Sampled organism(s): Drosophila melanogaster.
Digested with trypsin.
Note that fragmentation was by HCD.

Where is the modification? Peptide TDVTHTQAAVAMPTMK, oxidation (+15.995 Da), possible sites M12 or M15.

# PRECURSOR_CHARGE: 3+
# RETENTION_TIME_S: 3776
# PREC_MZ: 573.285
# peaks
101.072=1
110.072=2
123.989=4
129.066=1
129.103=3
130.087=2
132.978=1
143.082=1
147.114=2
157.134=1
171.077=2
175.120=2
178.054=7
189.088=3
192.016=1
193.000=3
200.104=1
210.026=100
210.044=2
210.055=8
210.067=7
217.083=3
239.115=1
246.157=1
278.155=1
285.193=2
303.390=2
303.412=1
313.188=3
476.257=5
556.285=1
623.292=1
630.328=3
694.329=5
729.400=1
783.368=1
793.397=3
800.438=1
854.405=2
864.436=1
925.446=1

Take y2 at 278.155 and y4 at 476.257: this evidence fits M12 and not M15. With the modification at M12, the peptide reads TDVTHTQAAVAM[+15.9949]PTMK.

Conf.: almost certain, 99%
Peak identities:
ion	m/z
y1	147.114
y2	278.155
y4	476.257
y5	623.292
y6	694.329
y7	793.397
y8	864.436
b2	217.083
b7	783.368
b8	854.405
b9	925.446
y1-18	129.103
y1-17	130.087
y6-64	630.328
y7-64	729.400
y8-64	800.438
a2	189.088
imm Q	101.072
imm H	110.072